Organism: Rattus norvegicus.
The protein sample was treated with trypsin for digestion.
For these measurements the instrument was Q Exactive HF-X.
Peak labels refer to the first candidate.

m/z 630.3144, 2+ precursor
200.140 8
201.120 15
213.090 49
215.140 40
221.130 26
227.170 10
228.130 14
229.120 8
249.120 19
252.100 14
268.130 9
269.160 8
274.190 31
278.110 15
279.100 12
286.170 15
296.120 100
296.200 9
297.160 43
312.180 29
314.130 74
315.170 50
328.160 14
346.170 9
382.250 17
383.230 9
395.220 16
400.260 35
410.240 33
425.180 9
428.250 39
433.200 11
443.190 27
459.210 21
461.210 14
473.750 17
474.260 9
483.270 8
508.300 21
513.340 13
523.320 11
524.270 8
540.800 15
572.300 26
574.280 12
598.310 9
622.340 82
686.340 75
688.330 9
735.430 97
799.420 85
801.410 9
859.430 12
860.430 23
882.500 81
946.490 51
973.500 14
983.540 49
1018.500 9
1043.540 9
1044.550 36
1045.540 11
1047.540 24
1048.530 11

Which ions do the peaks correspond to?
{"312.18": "y2", "459.21": "y3", "572.30": "y4", "686.34": "y5", "799.42": "y6", "946.49": "y7", "473.75": "y7^2", "1047.54": "y8", "524.27": "y8^2", "213.09": "b2", "314.13": "b3", "461.21": "b4", "574.28": "b5", "688.33": "b6", "801.41": "b7", "508.30": "y4-CH4SO", "622.34": "y5-CH4SO", "735.43": "y6-CH4SO", "882.50": "y7-CH4SO", "983.54": "y8-CH4SO", "296.12": "b3-H2O", "443.19": "b4-H2O", "598.31": "precursor-CH4SO^2"}

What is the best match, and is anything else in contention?
DPTFLNLM(ox)HR
Reliability: very high, 99%

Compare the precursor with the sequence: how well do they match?
theoretical_mz=630.3137; error=+1.1 ppm.

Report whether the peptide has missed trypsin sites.
None.

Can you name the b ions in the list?
b2, b3, b4, b5, b6 and b7.

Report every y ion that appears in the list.
y2, y3, y4, y5, y6, y7 and y8.